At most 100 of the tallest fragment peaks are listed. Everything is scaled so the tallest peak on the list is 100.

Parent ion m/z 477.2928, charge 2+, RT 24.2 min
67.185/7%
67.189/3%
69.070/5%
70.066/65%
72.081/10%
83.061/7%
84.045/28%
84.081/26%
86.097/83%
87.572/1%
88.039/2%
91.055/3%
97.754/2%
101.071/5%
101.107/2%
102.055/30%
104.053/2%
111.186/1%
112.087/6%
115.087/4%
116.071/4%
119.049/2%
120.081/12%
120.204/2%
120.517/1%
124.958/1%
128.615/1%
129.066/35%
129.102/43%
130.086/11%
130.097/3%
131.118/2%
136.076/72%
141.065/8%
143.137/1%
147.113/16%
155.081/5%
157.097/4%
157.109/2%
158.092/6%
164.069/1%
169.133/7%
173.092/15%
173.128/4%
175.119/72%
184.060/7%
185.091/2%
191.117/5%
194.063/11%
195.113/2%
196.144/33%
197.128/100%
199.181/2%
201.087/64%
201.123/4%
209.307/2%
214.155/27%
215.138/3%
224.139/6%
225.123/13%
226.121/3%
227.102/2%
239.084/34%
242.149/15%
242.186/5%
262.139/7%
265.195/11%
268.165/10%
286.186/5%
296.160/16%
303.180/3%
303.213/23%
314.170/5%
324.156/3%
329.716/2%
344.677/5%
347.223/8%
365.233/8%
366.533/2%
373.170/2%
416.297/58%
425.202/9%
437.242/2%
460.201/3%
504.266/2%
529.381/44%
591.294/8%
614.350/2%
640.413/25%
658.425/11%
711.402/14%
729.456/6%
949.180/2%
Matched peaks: y1 +R = 175.119 | y2 +K = 303.213 | y3 +L = 416.297 | y4 +I = 529.381 | y4(2+) = 265.195 | y5 +E = 658.425 | y5(2+) = 329.716 | y6 +A = 729.456 | y6(2+) = 365.233 | b2 +[Gln->pyro-Glu]-QI = 225.123 | b3 +A = 296.160 | b4 +E = 425.202 | y1-H2O = 157.109 | y1-NH3 = 158.092 | y2-NH3 = 286.186 | y5-H2O = 640.413 | a1 = 84.045 | a2 = 197.128 | a3 = 268.165 | AE-CO internal = 173.092 | AE internal = 201.087 | LK internal = 242.186 | IAE internal = 314.170 | immonium K-NH3 = 84.081 | immonium L/I = 86.097 | immonium Q = 101.071 | immonium K = 101.107 | immonium E = 102.055 | immonium R-NH3 = 112.087
Proposed sequence: [Gln->pyro-Glu]-QIAEILKR (prob. 99%)
Monoisotopic mass: 952.5706 Da | Mass error: +0.5 ppm | Share of listed intensity explained: 55% | Bond coverage: 6 of 7 | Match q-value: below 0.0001 | From protein: Small ribosomal subunit protein uS8 (rpsH, A0A0B6ACC3) | Protein positions: 35-42 | Observed mass: 952.571 Da | Order not fixed by the main ion series: Q1-I2

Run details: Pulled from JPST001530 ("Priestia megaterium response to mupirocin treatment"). Material from Priestia megaterium NBRC 15308 = ATCC 14581 was analysed. The sample: strain: NBRC 15308 (ATCC 14581). Enzyme: trypsin. Measurements were performed with Q Exactive as the instrument.